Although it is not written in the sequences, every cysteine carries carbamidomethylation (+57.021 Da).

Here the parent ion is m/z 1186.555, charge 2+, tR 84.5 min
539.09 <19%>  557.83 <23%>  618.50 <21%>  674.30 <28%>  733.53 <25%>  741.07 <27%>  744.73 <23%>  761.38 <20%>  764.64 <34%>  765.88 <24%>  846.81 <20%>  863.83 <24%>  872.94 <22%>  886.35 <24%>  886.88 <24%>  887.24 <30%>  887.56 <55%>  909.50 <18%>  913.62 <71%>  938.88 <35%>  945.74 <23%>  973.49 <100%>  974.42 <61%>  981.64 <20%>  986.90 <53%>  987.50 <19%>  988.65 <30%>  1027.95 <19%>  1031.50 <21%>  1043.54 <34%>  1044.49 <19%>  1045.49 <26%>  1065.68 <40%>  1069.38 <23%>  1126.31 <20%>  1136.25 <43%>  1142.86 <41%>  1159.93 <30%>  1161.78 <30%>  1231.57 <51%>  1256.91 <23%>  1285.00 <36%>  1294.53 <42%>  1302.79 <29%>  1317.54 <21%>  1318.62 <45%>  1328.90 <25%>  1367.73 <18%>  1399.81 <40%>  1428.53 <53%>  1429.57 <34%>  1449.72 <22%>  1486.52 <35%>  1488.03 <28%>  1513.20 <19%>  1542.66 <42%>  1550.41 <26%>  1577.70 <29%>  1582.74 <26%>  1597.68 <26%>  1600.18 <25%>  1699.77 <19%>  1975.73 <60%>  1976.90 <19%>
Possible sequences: {"VLGQPTQAEMSWASPDGQNEVK": "fairly high"}
Formula: C101H158N28O36S
Backbone bonds with an ion: 7 of 21
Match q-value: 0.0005
Source protein: Protein kinase domain-containing protein (AB1Y20_001754, A0AB34KEG3)
Residues: 306-327
Taxon: Prymnesium parvum
Peak annotations: 674.30: y6; 886.35: y8; 973.49: y9; 974.42: y9 13C; 1142.86: b11; 1317.54: y12; 1328.90: b12; 1399.81: b13; 1577.70: y14

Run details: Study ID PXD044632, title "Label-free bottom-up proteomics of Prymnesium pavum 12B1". Organism of origin: Prymnesium parvum. Recorded for this sample: strain: 12B1; material: lyophilized cell pellet; extract: tryptic peptides (urea/SDS lysate). The peptides result from digestion with trypsin. Mass spectrometer: Orbitrap Fusion. Fragmentation method: CID. Fragment tolerance: 0.5 m/z.